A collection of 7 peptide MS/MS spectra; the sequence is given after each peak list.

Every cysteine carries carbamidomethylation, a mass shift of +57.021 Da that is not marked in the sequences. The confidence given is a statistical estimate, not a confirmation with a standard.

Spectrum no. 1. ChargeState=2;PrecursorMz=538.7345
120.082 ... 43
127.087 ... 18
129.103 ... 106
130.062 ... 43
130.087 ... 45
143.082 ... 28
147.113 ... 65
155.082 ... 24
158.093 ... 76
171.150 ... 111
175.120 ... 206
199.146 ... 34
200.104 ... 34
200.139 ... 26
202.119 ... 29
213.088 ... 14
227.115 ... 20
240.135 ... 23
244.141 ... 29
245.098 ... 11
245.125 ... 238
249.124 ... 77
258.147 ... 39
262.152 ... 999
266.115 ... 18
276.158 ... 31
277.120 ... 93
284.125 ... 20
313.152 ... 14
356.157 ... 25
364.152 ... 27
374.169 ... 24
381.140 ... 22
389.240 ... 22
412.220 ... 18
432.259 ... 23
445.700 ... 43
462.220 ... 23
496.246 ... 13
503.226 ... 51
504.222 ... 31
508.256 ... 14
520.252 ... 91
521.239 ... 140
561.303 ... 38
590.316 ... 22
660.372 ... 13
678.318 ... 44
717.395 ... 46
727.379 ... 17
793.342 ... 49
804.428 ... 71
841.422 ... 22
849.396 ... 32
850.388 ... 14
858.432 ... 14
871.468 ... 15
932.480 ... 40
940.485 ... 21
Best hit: EGPDCELEK
Match confidence: probable
Precursor error: +4.9 ppm | Matched intensity: 14% | Measured neutral mass: 1075.454 Da
Explained peaks: 129.103 (y1-H2O); 130.087 (y1-NH3); 147.113 (y1); 258.147 (y2-H2O); 266.115 (b3-H2O); 276.158 (y2); 284.125 (b3); 381.140 (b4-H2O); 389.240 (y3); 445.700 (y7(2+)); 678.318 (y5); 793.342 (y6)

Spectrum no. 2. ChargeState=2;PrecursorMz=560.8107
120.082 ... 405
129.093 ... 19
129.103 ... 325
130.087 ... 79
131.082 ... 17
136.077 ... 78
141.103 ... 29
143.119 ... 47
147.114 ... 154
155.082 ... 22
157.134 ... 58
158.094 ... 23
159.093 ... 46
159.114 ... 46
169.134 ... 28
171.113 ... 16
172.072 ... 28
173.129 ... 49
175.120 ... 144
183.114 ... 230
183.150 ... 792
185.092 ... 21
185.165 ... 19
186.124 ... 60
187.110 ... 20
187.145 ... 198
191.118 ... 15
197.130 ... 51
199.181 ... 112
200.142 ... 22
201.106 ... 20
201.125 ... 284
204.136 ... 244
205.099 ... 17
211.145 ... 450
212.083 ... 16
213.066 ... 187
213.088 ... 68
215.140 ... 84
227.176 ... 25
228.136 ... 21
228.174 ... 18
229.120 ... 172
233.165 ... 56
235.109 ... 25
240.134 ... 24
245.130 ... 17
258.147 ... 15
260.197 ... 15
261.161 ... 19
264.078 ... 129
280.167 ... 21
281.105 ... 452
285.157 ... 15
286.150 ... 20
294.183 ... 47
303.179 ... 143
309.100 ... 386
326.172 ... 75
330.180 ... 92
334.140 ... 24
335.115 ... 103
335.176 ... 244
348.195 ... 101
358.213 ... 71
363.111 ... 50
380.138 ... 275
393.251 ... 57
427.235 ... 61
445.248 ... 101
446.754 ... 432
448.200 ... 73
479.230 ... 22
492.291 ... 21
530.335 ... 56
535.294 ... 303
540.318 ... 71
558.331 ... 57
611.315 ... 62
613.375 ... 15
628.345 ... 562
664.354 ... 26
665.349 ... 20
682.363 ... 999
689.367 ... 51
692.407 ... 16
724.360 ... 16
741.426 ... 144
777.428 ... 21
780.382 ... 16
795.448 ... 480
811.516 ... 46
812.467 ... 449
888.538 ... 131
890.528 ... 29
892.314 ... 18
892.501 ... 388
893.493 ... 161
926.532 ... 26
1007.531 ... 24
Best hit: LDPLFSLMGK
Match confidence: secure
Precursor error: +6.3 ppm | Matched intensity: 42% | Measured neutral mass: 1119.607 Da
Explained peaks: 120.082 (F immonium); 129.103 (y1-H2O); 130.087 (y1-NH3); 147.114 (y1); 186.124 (y2-H2O); 187.110 (y2-NH3); 201.125 (a2); 204.136 (y2); 229.120 (b2); 326.172 (b3); 335.176 (y3); 348.195 (int. LFS); 358.213 (int. PLF); 445.248 (int. PLFS); 446.754 (y8(2+)); 535.294 (y5); 558.331 (int. PLFSL); 664.354 (y6-H2O); 682.363 (y6); 795.448 (y7); 892.501 (y8); 1007.531 (y9)

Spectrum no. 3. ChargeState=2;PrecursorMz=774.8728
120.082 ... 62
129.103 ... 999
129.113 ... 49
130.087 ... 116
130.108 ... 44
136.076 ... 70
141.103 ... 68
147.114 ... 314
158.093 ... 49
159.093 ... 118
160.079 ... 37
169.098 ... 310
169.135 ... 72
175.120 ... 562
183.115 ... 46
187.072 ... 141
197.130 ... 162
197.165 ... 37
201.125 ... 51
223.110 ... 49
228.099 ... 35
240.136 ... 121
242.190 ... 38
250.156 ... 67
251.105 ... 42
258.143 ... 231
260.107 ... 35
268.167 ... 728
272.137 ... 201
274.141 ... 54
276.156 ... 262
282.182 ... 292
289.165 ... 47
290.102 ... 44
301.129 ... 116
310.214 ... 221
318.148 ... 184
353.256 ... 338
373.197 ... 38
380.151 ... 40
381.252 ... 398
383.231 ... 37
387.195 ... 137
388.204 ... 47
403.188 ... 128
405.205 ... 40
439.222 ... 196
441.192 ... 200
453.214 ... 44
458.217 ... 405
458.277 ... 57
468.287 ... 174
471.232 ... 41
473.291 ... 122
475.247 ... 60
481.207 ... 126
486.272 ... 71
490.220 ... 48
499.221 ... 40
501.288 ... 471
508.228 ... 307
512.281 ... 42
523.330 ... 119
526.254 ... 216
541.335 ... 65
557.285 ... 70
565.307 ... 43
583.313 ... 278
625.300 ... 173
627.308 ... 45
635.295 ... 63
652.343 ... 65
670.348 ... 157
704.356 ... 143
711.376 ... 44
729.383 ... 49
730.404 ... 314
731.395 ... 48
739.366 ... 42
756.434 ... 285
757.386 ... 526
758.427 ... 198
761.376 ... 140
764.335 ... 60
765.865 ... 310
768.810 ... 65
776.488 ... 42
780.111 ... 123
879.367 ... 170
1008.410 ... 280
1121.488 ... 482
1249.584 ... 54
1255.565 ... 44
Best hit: EGLKLEDETEEEK
Match confidence: secure
Precursor error: +7.0 ppm | Matched intensity: 29% | Measured neutral mass: 1547.731 Da
Explained peaks: 129.103 (y1-H2O); 130.087 (y1-NH3); 130.108 (y1-H2O iso1); 147.114 (y1); 187.072 (b2); 258.143 (y2-H2O); 276.156 (y2); 387.195 (y3-H2O); 405.205 (y3); 523.330 (b5-H2O); 541.335 (b5); 625.300 (y10(2+)); 635.295 (y5); 764.335 (y6); 765.865 (precursor-H2O(2+)); 879.367 (y7); 1008.410 (y8); 1121.488 (y9); 1249.584 (y10); 1255.565 (b11-H2O)

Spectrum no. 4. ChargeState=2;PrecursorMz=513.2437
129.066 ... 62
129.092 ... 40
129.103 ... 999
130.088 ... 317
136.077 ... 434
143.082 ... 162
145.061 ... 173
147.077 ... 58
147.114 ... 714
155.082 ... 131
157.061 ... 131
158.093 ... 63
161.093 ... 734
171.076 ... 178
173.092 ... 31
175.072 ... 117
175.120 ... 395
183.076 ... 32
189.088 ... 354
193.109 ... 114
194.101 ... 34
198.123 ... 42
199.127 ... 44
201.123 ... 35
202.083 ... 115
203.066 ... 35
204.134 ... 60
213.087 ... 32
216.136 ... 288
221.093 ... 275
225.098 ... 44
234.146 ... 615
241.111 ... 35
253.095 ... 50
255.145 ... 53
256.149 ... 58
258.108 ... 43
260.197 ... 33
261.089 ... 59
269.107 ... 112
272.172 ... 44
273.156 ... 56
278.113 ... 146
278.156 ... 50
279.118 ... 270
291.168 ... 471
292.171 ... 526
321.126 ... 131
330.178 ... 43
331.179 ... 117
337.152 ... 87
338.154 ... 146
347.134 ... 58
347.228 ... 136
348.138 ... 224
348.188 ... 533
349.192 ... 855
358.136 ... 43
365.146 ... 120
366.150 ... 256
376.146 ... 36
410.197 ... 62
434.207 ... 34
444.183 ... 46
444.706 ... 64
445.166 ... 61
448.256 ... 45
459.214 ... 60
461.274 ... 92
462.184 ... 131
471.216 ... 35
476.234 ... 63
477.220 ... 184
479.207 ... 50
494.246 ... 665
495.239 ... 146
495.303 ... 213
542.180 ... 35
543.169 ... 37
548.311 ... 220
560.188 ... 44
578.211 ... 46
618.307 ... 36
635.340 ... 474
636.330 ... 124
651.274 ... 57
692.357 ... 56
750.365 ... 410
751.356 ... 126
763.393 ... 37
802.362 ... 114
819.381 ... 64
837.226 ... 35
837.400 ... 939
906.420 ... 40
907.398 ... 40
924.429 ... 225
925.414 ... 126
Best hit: TSSDSSNSIK
Match confidence: secure
Precursor error: +5.4 ppm | Matched intensity: 36% | Measured neutral mass: 1024.473 Da
Explained peaks: 129.103 (y1-H2O); 130.088 (y1-NH3); 147.114 (y1); 161.093 (a2); 171.076 (b2-H2O); 189.088 (b2); 258.108 (b3-H2O); 260.197 (y2); 347.228 (y3); 376.146 (int. SSNS); 410.197 (y8-H2O(2+)); 461.274 (y4); 548.311 (y5); 618.307 (y6-NH3); 635.340 (y6); 750.365 (y7); 819.381 (y8-H2O); 837.400 (y8); 906.420 (y9-H2O); 907.398 (y9-NH3); 924.429 (y9)

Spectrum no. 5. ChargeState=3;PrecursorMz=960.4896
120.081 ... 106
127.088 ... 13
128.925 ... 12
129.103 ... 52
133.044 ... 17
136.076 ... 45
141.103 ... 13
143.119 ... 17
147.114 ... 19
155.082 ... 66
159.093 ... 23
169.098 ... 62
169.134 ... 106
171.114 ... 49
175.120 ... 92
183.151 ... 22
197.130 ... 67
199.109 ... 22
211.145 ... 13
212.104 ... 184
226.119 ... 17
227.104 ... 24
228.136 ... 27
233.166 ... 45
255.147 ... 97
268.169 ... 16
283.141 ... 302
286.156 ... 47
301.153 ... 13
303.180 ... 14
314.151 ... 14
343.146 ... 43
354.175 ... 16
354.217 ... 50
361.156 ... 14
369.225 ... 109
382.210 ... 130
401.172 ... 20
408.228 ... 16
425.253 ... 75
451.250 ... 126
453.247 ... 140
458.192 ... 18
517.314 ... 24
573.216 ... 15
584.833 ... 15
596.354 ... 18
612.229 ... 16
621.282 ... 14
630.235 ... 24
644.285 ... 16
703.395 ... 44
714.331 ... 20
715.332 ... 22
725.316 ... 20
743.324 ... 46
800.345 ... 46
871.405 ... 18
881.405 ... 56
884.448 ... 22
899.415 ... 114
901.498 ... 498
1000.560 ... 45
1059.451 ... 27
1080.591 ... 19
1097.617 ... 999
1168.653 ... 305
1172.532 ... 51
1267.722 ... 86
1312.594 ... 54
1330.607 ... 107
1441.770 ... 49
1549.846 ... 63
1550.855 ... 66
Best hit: GPTSDGDLGVCISAPGGAVAPVPTWTLQR
Match confidence: secure
Precursor error: +6.5 ppm | Matched intensity: 83% | Measured neutral mass: 2878.447 Da
Explained peaks: 127.088 (a2); 133.044 (C(cam) immonium); 141.103 (int. AP-CO); 143.119 (int. LG-CO); 155.082 (b2); 159.093 (W immonium); 169.098 (int. AP); 169.134 (int. PV-CO); 171.114 (int. LG); 175.120 (y1); 197.130 (int. PV); 199.109 (int. PT); 212.104 (int. PGG); 226.119 (int. APG); 228.136 (a3); 268.169 (int. VAP); 283.141 (int. APGG); 286.156 (y2-NH3); 303.180 (y2); 343.146 (int. CIS-H2O); 361.156 (int. CIS); 382.210 (int. PGGAV); 401.172 (int. PTSD); 451.250 (y7(2+)); 453.247 (int. PGGAVA); 458.192 (b5); 517.314 (y4); 573.216 (int. PTSDGD); 584.833 (y10(2+)); 612.229 (b7-H2O); 630.235 (b7); 703.395 (y5); 715.332 (a8); 725.316 (b8-H2O); 743.324 (b8); 800.345 (b9); 881.405 (b10-H2O); 899.415 (b10); 901.498 (y7); 1000.560 (y8); 1059.451 (b11); 1080.591 (y9-NH3); 1097.617 (y9); 1168.653 (y10); 1172.532 (b12); 1267.722 (y11); 1312.594 (b14-H2O); 1330.607 (b14); 1549.846 (y15); 1550.855 (y15 iso1)

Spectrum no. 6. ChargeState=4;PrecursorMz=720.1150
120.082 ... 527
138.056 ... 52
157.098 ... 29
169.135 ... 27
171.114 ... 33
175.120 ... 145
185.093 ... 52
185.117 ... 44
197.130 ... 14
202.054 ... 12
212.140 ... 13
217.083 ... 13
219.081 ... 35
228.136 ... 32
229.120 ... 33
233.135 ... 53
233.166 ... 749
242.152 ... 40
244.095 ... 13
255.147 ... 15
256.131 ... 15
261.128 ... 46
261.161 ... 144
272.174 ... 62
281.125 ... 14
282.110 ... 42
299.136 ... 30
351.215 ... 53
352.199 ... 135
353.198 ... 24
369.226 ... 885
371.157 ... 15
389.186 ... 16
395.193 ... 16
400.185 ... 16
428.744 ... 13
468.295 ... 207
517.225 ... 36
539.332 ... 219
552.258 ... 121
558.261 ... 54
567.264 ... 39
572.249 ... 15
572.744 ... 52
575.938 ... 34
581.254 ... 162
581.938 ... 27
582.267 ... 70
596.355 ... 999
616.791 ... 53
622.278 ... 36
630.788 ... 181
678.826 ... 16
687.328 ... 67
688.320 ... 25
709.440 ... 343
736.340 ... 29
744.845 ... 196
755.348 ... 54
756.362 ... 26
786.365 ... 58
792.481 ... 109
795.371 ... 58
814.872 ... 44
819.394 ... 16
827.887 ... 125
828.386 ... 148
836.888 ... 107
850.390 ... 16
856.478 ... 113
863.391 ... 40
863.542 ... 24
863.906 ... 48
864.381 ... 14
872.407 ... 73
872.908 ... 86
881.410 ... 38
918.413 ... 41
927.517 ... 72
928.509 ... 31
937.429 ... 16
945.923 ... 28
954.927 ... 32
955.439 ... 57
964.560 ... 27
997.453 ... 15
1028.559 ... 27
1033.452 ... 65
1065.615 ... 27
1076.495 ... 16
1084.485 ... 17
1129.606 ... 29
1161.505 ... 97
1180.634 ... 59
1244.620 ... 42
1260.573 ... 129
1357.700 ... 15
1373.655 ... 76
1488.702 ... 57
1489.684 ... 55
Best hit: FIPSNTFAHYDQVLDTTAM[Oxidation]LGAVPPR
Match confidence: secure
Precursor error: +4.9 ppm | Matched intensity: 64% | Measured neutral mass: 2876.431 Da
Explained peaks: 120.082 (F immonium); 157.098 (int. PS-CO); 169.135 (int. VP-CO); 171.114 (int. LG); 175.120 (y1); 185.093 (int. PS); 185.117 (y3(2+)); 197.130 (int. VP); 217.083 (int. DT); 219.081 (int. AM[Oxidation]); 228.136 (int. QV); 229.120 (int. LD); 233.135 (int. M[Oxidation]L-CO); 233.166 (a2); 242.152 (int. LGA); 244.095 (int. DQ); 255.147 (y2-NH3); 261.128 (int. M[Oxidation]L); 261.161 (b2); 272.174 (y2); 281.125 (int. PSN-H2O); 299.136 (int. PSN); 351.215 (y3-H2O); 352.199 (y3-NH3); 369.226 (y3); 389.186 (int. AM[Oxidation]LG); 400.185 (int. PSNT); 428.744 (y8(2+)); 468.295 (y4); 539.332 (y5); 596.355 (y6); 709.440 (y7); 792.481 (y8-CH4SO); 856.478 (y8); 927.517 (y9); 964.560 (y10-CH4SO); 1028.559 (y10); 1065.615 (y11-CH4SO); 1076.495 (b19-NH3(2+)); 1129.606 (y11); 1180.634 (y12-CH4SO)

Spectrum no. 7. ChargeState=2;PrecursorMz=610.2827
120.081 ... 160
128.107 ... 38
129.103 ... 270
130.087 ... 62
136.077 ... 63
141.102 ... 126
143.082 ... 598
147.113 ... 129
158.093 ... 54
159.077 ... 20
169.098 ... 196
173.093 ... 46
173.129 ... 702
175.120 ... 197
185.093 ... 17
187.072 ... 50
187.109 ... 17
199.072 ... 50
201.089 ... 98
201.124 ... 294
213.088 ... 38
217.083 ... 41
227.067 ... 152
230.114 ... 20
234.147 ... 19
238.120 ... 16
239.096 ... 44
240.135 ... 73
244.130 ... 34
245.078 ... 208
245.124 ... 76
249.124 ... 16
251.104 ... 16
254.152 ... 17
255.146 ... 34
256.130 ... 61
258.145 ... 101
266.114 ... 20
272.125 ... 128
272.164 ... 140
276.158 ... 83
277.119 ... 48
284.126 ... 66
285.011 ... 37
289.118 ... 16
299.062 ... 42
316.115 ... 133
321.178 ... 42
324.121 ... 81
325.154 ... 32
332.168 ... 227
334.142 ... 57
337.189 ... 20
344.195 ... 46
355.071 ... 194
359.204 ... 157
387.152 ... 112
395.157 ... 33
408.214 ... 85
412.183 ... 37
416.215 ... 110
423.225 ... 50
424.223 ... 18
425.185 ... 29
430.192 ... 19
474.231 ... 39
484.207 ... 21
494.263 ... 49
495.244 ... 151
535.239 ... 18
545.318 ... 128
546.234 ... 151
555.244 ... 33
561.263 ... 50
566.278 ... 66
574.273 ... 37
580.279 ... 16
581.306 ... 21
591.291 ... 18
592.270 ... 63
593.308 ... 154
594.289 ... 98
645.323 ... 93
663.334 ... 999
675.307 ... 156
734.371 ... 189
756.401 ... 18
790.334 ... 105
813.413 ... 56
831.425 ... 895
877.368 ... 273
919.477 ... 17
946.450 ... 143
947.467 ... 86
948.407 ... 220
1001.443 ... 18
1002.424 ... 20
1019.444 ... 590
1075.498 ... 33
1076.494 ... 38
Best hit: TVAASDNSDSPR
Match confidence: secure
Precursor error: +2.6 ppm | Matched intensity: 28% | Measured neutral mass: 1218.551 Da
Explained peaks: 158.093 (y1-NH3); 173.129 (a2); 175.120 (y1); 201.124 (b2); 230.114 (int. AAS); 254.152 (b3-H2O); 255.146 (y2-NH3); 272.164 (b3); 359.204 (y3); 387.152 (y7-NH3(2+)); 474.231 (y4); 561.263 (y5); 675.307 (y6); 790.334 (y7); 877.368 (y8); 948.407 (b10); 1001.443 (y10-H2O); 1002.424 (y10-NH3); 1019.444 (y10)

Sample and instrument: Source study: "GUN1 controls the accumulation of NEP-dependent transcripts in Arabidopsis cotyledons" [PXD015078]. The analysed material came from Arabidopsis thaliana. The proteins had been digested by trypsin. Spectrometer: Q Exactive.